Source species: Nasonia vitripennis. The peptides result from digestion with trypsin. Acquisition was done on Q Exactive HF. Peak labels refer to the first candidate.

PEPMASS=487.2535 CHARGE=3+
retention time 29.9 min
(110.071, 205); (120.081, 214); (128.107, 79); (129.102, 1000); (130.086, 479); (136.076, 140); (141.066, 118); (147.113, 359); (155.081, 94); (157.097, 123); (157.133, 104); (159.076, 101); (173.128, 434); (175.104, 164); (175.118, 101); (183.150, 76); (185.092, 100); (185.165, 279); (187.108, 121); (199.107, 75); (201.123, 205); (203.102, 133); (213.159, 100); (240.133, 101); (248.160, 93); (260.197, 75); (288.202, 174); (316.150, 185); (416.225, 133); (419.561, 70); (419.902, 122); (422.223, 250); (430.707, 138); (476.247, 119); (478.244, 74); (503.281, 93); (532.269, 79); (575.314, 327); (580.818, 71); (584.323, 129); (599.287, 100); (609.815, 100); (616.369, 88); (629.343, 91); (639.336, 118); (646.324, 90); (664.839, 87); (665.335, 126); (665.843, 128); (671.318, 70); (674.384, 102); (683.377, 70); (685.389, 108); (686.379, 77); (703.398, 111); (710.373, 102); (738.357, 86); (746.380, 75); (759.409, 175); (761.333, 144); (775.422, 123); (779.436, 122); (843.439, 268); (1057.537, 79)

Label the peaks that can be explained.
- imm(H), 110.071
- y1-H2O, 129.102
- y1-NH3, 130.086
- y1, 147.113
- b2-H2O, 185.092
- b2, 203.102
- y2, 248.160
- internal-TVD, 316.150
- y7++, 422.223
- y6, 746.380
- y7-CH4SO, 779.436
- y7, 843.439
- y9, 1057.537

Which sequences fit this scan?
TTTVDVPTM[Oxidation]HITK
Chance of being right: 99%

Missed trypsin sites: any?
It has none.

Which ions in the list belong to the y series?
y1, y2, y6, y7 and y9.

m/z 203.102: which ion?
The ion b2 accounts for m/z 203.102: the first 2 residues (TT), charge 1+.

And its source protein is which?
Serpin domain-containing protein (A0A7M7QY50), residues 197 to 209 (shared; other genes: 4).